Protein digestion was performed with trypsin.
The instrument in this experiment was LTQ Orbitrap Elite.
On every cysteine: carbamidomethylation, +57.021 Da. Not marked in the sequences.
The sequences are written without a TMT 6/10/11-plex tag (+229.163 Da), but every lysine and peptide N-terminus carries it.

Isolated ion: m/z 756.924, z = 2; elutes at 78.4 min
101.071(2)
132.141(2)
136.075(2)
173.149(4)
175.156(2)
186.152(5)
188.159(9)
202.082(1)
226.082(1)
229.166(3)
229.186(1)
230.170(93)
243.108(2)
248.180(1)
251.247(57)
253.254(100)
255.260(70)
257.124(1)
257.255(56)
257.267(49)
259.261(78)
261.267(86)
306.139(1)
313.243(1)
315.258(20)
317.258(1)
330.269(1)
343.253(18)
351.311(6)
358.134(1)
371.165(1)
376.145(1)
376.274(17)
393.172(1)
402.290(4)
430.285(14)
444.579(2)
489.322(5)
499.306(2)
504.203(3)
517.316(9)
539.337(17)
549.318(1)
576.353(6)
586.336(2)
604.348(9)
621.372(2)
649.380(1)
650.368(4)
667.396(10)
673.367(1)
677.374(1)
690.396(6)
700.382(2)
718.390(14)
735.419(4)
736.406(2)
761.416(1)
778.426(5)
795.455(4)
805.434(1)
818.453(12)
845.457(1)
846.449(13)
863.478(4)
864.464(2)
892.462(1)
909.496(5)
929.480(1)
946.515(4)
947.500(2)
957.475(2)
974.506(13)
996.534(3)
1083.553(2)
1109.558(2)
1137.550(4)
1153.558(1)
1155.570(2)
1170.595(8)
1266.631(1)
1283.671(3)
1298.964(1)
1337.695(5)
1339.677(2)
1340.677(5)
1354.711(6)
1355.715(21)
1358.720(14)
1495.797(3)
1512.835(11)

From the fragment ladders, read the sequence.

The precursor, m/z 756.924 with charge state 2+, has neutral mass 1511.833 Da.

y ladder, starting at 19.018 for water plus a proton, read from the C-terminus:
y1 376.274: +357.256 = K(+229.16)
y2 539.337: +163.063 = Y
y3 667.396: +128.059 = Q
y4 795.455: +128.059 = Q
y5 909.496: +114.041 = N
y6 996.534: +87.038 = S
y7 1083.553: +87.019 = S
y8 1170.595: +87.042 = S
From the end of the y ladder to the whole peptide (MH+): 342.25 = L/I with the terminal +229.16

With a proton (1.007) as the starting point, the b ladder from the N-terminus reads:
b1 343.253: +342.246 = L/I with the terminal +229.16
b2 430.285: +87.032 = S
b3 517.316: +87.031 = S
b4 604.348: +87.032 = S
b5 718.390: +114.042 = N
b6 846.449: +128.059 = Q
b7 974.506: +128.057 = Q
The last b ion falls 520.32 short of MH+ minus water, which corresponds to possibly K(+229.16) + Y

LSSSNQQYK, calculated mass 1511.835 Da, is the peptide that was matched. These steps cannot tell L from I.

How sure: 99%
Annotation: {"101.071": "immonium Q", "136.075": "immonium Y", "230.170": "tag ion", "315.258": "a(1)", "343.253": "b(1)", "371.165": "internal NQQ", "376.145": "internal SSSN", "376.274": "y(1)", "402.290": "a(2)", "430.285": "b(2)", "489.322": "a(3)", "499.306": "b(3)-H2O", "517.316": "b(3)", "539.337": "y(2)", "576.353": "a(4)", "586.336": "b(4)-H2O", "604.348": "b(4)", "649.380": "y(3)-H2O", "650.368": "y(3)-NH3", "667.396": "y(3)", "690.396": "a(5)", "700.382": "b(5)-H2O", "718.390": "b(5)", "778.426": "y(4)-NH3", "795.455": "y(4)", "818.453": "a(6)", "846.449": "b(6)", "892.462": "y(5)-NH3", "909.496": "y(5)", "946.515": "a(7)", "957.475": "b(7)-NH3", "974.506": "b(7)", "996.534": "y(6)", "1083.553": "y(7)", "1153.558": "y(8)-NH3", "1170.595": "y(8)", "1512.835": "precursor"}